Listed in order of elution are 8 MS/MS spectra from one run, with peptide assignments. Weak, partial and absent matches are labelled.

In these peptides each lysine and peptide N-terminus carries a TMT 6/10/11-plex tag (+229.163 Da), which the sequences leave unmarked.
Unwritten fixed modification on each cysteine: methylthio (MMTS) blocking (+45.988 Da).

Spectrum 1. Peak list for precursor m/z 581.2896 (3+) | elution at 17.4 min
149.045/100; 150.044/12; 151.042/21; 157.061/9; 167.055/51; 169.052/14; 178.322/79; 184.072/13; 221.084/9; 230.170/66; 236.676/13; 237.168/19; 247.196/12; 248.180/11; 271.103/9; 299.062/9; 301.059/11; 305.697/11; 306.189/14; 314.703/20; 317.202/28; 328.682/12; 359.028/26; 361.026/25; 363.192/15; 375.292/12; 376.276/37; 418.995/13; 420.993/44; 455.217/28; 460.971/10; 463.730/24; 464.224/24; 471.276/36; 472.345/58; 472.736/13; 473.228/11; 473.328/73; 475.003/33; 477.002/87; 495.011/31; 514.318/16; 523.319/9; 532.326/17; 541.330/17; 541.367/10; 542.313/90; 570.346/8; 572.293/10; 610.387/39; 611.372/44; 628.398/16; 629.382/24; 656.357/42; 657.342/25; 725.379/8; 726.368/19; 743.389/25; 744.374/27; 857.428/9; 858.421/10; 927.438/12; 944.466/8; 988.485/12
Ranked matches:
* SPGANSNSASS[Phospho]PK [leaning, 75%]
* SPGANSNSAS[Phospho]SPK [doubtful, 20%]
The fragments leave the site open.
Ion assignments (best match):
149.045/100 ?; 150.044/12 ?; 151.042/21 ?; 157.061/9 ?; 167.055/51 ?; 169.052/14 ?; 178.322/79 ?; 184.072/13 ?; 221.084/9 ?; 230.170/66 intact tag; 236.676/13 ?; 237.168/19 y2^2; 247.196/12 ?; 248.180/11 ?; 271.103/9 ?; 299.062/9 ?; 301.059/11 ?; 305.697/11 ?; 306.189/14 ?; 314.703/20 ?; 317.202/28 b1; 328.682/12 ?; 359.028/26 ?; 361.026/25 ?; 363.192/15 ?; 375.292/12 ?; 376.276/37 y1; 418.995/13 ?; 420.993/44 ?; 455.217/28 ?; 460.971/10 ?; 463.730/24 ?; 464.224/24 ?; 471.276/36 b3; 472.345/58 ?; 472.736/13 ?; 473.228/11 ?; 473.328/73 y2; 475.003/33 ?; 477.002/87 ?; 495.011/31 ?; 514.318/16 a4; 523.319/9 ?; 532.326/17 ?; 541.330/17 ?; 541.367/10 ?; 542.313/90 b4; 570.346/8 ?; 572.293/10 ?; 610.387/39 ?; 611.372/44 ?; 628.398/16 ?; 629.382/24 y4-98; 656.357/42 b5; 657.342/25 ?; 725.379/8 b6-18; 726.368/19 b6-17; 743.389/25 b6; 744.374/27 ?; 857.428/9 b7; 858.421/10 ?; 927.438/12 b8-17; 944.466/8 b8; 988.485/12 ?

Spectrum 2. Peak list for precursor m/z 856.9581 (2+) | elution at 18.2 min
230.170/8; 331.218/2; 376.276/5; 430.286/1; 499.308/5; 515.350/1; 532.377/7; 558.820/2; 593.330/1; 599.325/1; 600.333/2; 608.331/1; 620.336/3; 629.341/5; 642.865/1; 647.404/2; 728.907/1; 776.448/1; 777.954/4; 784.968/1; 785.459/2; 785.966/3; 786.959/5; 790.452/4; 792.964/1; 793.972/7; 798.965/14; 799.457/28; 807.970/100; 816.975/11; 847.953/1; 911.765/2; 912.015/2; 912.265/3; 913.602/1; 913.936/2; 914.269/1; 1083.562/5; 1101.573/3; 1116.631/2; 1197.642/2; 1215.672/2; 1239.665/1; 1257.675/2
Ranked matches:
* TVS[Phospho]PSREDRK [confident, 99%]
Ion assignments:
230.170/8 intact tag; 331.218/2 b1; 376.276/5 y1; 430.286/1 b2; 499.308/5 b3-98; 515.350/1 y2-17; 532.377/7 y2; 558.820/2 y7^2; 593.330/1 y8-98^2; 599.325/1 ?; 600.333/2 ?; 608.331/1 ?; 620.336/3 b9-98^2; 629.341/5 ?; 642.865/1 y9-98^2; 647.404/2 y3; 728.907/1 ?; 776.448/1 y4; 777.954/4 ?; 784.968/1 ?; 785.459/2 ?; 785.966/3 ?; 786.959/5 ?; 790.452/4 ?; 792.964/1 ?; 793.972/7 ?; 798.965/14 ?; 799.457/28 ?; 807.970/100 precursor-98^2; 816.975/11 ?; 847.953/1 precursor-18^2; 911.765/2 ?; 912.015/2 ?; 912.265/3 ?; 913.602/1 ?; 913.936/2 ?; 914.269/1 ?; 1083.562/5 b8-98; 1101.573/3 ?; 1116.631/2 y7; 1197.642/2 ?; 1215.672/2 ?; 1239.665/1 b9-98; 1257.675/2 ?

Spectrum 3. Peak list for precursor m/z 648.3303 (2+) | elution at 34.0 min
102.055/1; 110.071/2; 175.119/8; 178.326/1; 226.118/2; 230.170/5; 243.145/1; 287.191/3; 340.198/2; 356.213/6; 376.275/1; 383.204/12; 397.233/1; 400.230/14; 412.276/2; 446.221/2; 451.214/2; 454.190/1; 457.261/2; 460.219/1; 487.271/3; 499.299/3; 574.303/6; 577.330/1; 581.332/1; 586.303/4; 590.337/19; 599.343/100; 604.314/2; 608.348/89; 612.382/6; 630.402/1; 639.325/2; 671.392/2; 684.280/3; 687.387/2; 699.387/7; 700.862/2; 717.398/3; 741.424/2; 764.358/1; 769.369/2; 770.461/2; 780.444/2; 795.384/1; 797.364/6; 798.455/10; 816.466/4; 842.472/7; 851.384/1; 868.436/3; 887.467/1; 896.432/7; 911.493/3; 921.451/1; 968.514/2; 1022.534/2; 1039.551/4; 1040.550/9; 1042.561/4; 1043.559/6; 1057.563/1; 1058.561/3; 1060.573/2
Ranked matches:
* GS[Phospho]TELVPGAR [confident, 99%]
Ion assignments:
102.055/1 imm. E; 110.071/2 ?; 175.119/8 y1; 178.326/1 ?; 226.118/2 PGA internal; 230.170/5 intact tag; 243.145/1 ?; 287.191/3 b1; 340.198/2 ?; 356.213/6 b2-98; 376.275/1 ?; 383.204/12 y4-17; 397.233/1 ?; 400.230/14 y4; 412.276/2 ?; 446.221/2 ?; 451.214/2 ?; 454.190/1 b2; 457.261/2 b3-98; 460.219/1 ?; 487.271/3 ?; 499.299/3 y5; 574.303/6 ?; 577.330/1 ?; 581.332/1 ?; 586.303/4 b4-98; 590.337/19 ?; 599.343/100 precursor-98^2; 604.314/2 ?; 608.348/89 ?; 612.382/6 y6; 630.402/1 ?; 639.325/2 precursor-18^2; 671.392/2 ?; 684.280/3 b4; 687.387/2 ?; 699.387/7 b5-98; 700.862/2 ?; 717.398/3 ?; 741.424/2 y7; 764.358/1 ?; 769.369/2 a5; 770.461/2 ?; 780.444/2 ?; 795.384/1 ?; 797.364/6 b5; 798.455/10 b6-98; 816.466/4 ?; 842.472/7 y8; 851.384/1 ?; 868.436/3 a6; 887.467/1 ?; 896.432/7 b6; 911.493/3 y9-98; 921.451/1 ?; 968.514/2 ?; 1022.534/2 ?; 1039.551/4 ?; 1040.550/9 ?; 1042.561/4 ?; 1043.559/6 ?; 1057.563/1 ?; 1058.561/3 ?; 1060.573/2 ?

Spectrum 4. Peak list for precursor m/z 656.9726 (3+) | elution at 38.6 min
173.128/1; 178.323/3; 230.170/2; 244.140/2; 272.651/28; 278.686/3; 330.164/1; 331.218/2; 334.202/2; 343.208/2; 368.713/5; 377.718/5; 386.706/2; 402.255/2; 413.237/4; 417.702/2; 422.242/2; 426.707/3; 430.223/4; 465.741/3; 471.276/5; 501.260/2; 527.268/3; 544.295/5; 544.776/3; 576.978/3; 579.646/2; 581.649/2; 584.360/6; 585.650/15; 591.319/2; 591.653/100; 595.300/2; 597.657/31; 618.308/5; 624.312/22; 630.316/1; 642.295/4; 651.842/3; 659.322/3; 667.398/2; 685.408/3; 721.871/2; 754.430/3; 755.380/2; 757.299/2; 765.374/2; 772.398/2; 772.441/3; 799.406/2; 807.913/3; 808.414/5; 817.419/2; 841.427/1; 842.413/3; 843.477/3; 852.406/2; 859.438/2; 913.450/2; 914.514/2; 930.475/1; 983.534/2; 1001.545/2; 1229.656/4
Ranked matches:
* TAS[Phospho]LTSAASIDGSRS[Phospho]R [leaning, 70%]
* TAS[Phospho]LTSAASIDGS[Phospho]RSR [doubtful, 30%]
The fragments leave the site open.
Ion assignments (best match):
173.128/1 ?; 178.323/3 ?; 230.170/2 intact tag; 244.140/2 y2-98; 272.651/28 y5-98^2; 278.686/3 ?; 330.164/1 y6-98^2; 331.218/2 b1; 334.202/2 ?; 343.208/2 ?; 368.713/5 ?; 377.718/5 ?; 386.706/2 y7-98^2; 402.255/2 b2; 413.237/4 ?; 417.702/2 ?; 422.242/2 ?; 426.707/3 ?; 430.223/4 y8-98^2; 465.741/3 y9-98^2; 471.276/5 b3-98; 501.260/2 y10-98^2; 527.268/3 ?; 544.295/5 y5-98; 544.776/3 y11-98^2; 576.978/3 ?; 579.646/2 ?; 581.649/2 ?; 584.360/6 b4-98; 585.650/15 ?; 591.319/2 ?; 591.653/100 ?; 595.300/2 y12-98^2; 597.657/31 ?; 618.308/5 ?; 624.312/22 precursor-98^3; 630.316/1 ?; 642.295/4 ?; 651.842/3 y13-98^2; 659.322/3 y6-98; 667.398/2 ?; 685.408/3 b5-98; 721.871/2 ?; 754.430/3 ?; 755.380/2 ?; 757.299/2 y6; 765.374/2 b5-18; 772.398/2 y7-98; 772.441/3 b6-98; 799.406/2 ?; 807.913/3 ?; 808.414/5 ?; 817.419/2 ?; 841.427/1 ?; 842.413/3 ?; 843.477/3 b7-98; 852.406/2 b6-18; 859.438/2 y8-98; 913.450/2 ?; 914.514/2 b8-98; 930.475/1 y9-98; 983.534/2 ?; 1001.545/2 b9-98; 1229.656/4 b11-98

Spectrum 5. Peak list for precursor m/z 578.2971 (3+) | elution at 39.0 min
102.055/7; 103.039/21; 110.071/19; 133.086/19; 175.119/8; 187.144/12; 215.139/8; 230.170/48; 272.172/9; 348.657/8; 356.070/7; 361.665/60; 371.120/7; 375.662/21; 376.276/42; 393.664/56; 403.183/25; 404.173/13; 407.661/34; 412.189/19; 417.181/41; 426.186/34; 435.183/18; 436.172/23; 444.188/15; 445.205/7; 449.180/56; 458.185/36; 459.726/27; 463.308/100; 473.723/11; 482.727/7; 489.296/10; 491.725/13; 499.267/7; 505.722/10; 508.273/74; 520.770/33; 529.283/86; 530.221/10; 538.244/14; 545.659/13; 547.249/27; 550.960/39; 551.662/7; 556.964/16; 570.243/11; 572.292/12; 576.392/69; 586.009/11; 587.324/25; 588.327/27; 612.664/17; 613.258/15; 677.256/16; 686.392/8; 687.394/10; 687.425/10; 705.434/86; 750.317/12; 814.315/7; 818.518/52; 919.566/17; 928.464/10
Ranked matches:
* Y[Phospho]GM[Oxidation]HTLEISK [confident, 98%]
Ion assignments:
102.055/7 imm. E; 103.039/21 ?; 110.071/19 imm. H; 133.086/19 ?; 175.119/8 ?; 187.144/12 ?; 215.139/8 ?; 230.170/48 intact tag; 272.172/9 ?; 348.657/8 ?; 356.070/7 ?; 361.665/60 ?; 371.120/7 ?; 375.662/21 ?; 376.276/42 y1; 393.664/56 ?; 403.183/25 ?; 404.173/13 ?; 407.661/34 b4^2; 412.189/19 ?; 417.181/41 ?; 426.186/34 ?; 435.183/18 ?; 436.172/23 ?; 444.188/15 ?; 445.205/7 a1; 449.180/56 b5-18^2; 458.185/36 b5^2; 459.726/27 ?; 463.308/100 y2; 473.723/11 ?; 482.727/7 ?; 489.296/10 ?; 491.725/13 ?; 499.267/7 ?; 505.722/10 b6-18^2; 508.273/74 ?; 520.770/33 ?; 529.283/86 ?; 530.221/10 b2; 538.244/14 ?; 545.659/13 ?; 547.249/27 ?; 550.960/39 ?; 551.662/7 ?; 556.964/16 precursor-64^3; 570.243/11 b7-18^2; 572.292/12 precursor-18^3; 576.392/69 y3; 586.009/11 ?; 587.324/25 ?; 588.327/27 ?; 612.664/17 ?; 613.258/15 b3-64; 677.256/16 b3; 686.392/8 ?; 687.394/10 ?; 687.425/10 y4-18; 705.434/86 y4; 750.317/12 b4-64; 814.315/7 b4; 818.518/52 y5; 919.566/17 y6; 928.464/10 ?

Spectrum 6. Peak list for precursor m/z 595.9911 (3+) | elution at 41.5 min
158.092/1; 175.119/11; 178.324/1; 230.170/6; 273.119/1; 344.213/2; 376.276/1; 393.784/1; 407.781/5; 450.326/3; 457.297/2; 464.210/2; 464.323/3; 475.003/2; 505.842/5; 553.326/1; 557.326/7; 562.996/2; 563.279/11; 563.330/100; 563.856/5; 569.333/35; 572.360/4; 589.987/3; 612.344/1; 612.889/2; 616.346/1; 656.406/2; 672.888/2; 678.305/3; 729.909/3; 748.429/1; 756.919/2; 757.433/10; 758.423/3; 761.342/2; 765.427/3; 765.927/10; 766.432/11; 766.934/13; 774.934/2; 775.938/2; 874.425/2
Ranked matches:
* NLKIT[Phospho]DVSSDR [confident, 99%]
Ion assignments:
158.092/1 y1-17; 175.119/11 y1; 178.324/1 ?; 230.170/6 intact tag; 273.119/1 y2-17; 344.213/2 b1; 376.276/1 ?; 393.784/1 ?; 407.781/5 b3^2; 450.326/3 ?; 457.297/2 b2; 464.210/2 y4; 464.323/3 b4^2; 475.003/2 ?; 505.842/5 b5-98^2; 553.326/1 ?; 557.326/7 ?; 562.996/2 ?; 563.279/11 y5; 563.330/100 precursor-98^3; 563.856/5 ?; 569.333/35 ?; 572.360/4 ?; 589.987/3 precursor-18^3; 612.344/1 b6^2; 612.889/2 b7-98^2; 616.346/1 y9-98^2; 656.406/2 b8-98^2; 672.888/2 y10-98^2; 678.305/3 y6; 729.909/3 ?; 748.429/1 ?; 756.919/2 ?; 757.433/10 b10-98^2; 758.423/3 ?; 761.342/2 y7-98; 765.427/3 ?; 765.927/10 ?; 766.432/11 ?; 766.934/13 ?; 774.934/2 ?; 775.938/2 ?; 874.425/2 y8-98

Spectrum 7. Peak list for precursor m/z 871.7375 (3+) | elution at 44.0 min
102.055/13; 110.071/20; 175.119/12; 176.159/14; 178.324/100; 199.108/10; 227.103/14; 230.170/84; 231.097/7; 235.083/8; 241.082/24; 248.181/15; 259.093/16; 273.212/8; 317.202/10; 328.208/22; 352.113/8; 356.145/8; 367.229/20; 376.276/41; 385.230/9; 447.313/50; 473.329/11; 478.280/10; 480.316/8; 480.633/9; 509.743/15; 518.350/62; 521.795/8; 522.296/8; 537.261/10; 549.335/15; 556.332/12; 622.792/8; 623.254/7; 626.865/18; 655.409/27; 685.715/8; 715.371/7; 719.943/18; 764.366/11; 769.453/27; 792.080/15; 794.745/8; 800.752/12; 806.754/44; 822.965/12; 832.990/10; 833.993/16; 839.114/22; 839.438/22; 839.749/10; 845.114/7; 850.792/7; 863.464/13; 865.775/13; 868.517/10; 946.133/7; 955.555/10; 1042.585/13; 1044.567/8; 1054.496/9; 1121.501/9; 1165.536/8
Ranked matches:
* HLS[Phospho]STS[Phospho]DDEPLSSVNHAAK [doubtful, 30%]
* HLS[Phospho]S[Phospho]TSDDEPLSSVNHAAK [doubtful, 25%]
* HLS[Phospho]ST[Phospho]SDDEPLSSVNHAAK [doubtful, 15%]
* HLSS[Phospho]TS[Phospho]DDEPLSSVNHAAK [doubtful, 15%]
The fragments leave the site open.
Ion assignments (best match):
102.055/13 imm. E; 110.071/20 imm. H; 175.119/12 ?; 176.159/14 ?; 178.324/100 ?; 199.108/10 ?; 227.103/14 ?; 230.170/84 intact tag; 231.097/7 ?; 235.083/8 ?; 241.082/24 ?; 248.181/15 ?; 259.093/16 ?; 273.212/8 ?; 317.202/10 ?; 328.208/22 y4^2; 352.113/8 ?; 356.145/8 ?; 367.229/20 b1; 376.276/41 y1; 385.230/9 y5^2; 447.313/50 y2; 473.329/11 ?; 478.280/10 y7^2; 480.316/8 b2; 480.633/9 ?; 509.743/15 ?; 518.350/62 y3; 521.795/8 y8^2; 522.296/8 y8^2 M+1; 537.261/10 ?; 549.335/15 b3-98; 556.332/12 ?; 622.792/8 ?; 623.254/7 ?; 626.865/18 y10^2; 655.409/27 y4; 685.715/8 ?; 715.371/7 ?; 719.943/18 ?; 764.366/11 ?; 769.453/27 y5; 792.080/15 ?; 794.745/8 ?; 800.752/12 ?; 806.754/44 ?; 822.965/12 ?; 832.990/10 ?; 833.993/16 ?; 839.114/22 ?; 839.438/22 ?; 839.749/10 ?; 845.114/7 ?; 850.792/7 ?; 863.464/13 ?; 865.775/13 ?; 868.517/10 y6; 946.133/7 ?; 955.555/10 y7; 1042.585/13 y8; 1044.567/8 ?; 1054.496/9 ?; 1121.501/9 ?; 1165.536/8 ?

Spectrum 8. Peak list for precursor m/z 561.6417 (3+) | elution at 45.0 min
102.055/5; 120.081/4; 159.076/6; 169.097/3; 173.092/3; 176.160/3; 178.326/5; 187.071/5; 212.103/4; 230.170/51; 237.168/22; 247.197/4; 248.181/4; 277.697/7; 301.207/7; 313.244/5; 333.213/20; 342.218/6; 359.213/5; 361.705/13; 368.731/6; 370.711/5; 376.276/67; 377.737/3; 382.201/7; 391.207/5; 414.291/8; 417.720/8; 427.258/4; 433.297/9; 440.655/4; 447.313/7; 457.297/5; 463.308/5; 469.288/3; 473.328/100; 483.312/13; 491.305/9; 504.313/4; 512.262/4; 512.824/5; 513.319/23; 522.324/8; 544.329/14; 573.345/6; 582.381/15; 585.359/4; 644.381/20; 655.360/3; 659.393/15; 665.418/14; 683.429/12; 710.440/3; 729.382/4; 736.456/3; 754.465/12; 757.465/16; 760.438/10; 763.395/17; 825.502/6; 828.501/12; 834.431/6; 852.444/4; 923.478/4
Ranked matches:
* ALS[Phospho]VTAATGEPK [confident, 99%]
Ion assignments:
102.055/5 imm. E; 120.081/4 ?; 159.076/6 TG internal; 169.097/3 ?; 173.092/3 TA internal; 176.160/3 ?; 178.326/5 ?; 187.071/5 GE internal; 212.103/4 ?; 230.170/51 intact tag; 237.168/22 y2^2; 247.197/4 ?; 248.181/4 ?; 277.697/7 ?; 301.207/7 b1; 313.244/5 ?; 333.213/20 ?; 342.218/6 ?; 359.213/5 ?; 361.705/13 ?; 368.731/6 ?; 370.711/5 ?; 376.276/67 y1; 377.737/3 ?; 382.201/7 ?; 391.207/5 ?; 414.291/8 b2; 417.720/8 ?; 427.258/4 ?; 433.297/9 ?; 440.655/4 ?; 447.313/7 ?; 457.297/5 ?; 463.308/5 ?; 469.288/3 ?; 473.328/100 y2; 483.312/13 b3-98; 491.305/9 ?; 504.313/4 ?; 512.262/4 ?; 512.824/5 ?; 513.319/23 ?; 522.324/8 ?; 544.329/14 ?; 573.345/6 ?; 582.381/15 b4-98; 585.359/4 ?; 644.381/20 ?; 655.360/3 ?; 659.393/15 y4; 665.418/14 ?; 683.429/12 b5-98; 710.440/3 ?; 729.382/4 ?; 736.456/3 ?; 754.465/12 b6-98; 757.465/16 ?; 760.438/10 y5; 763.395/17 b5-18; 825.502/6 b7-98; 828.501/12 ?; 834.431/6 b6-18; 852.444/4 b6; 923.478/4 b7

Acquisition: Sample organism: Mus musculus. The sample: strain: C57BL/6J; material: quadriceps muscle; extract: TiO2 phosphopeptide enrichment (acetyl-lysine flow-through); sex: male; mixed groups: young, aged, aged + Corylin, pooled reference. Proteolysis: trypsin. The instrument used was Orbitrap Fusion Lumos.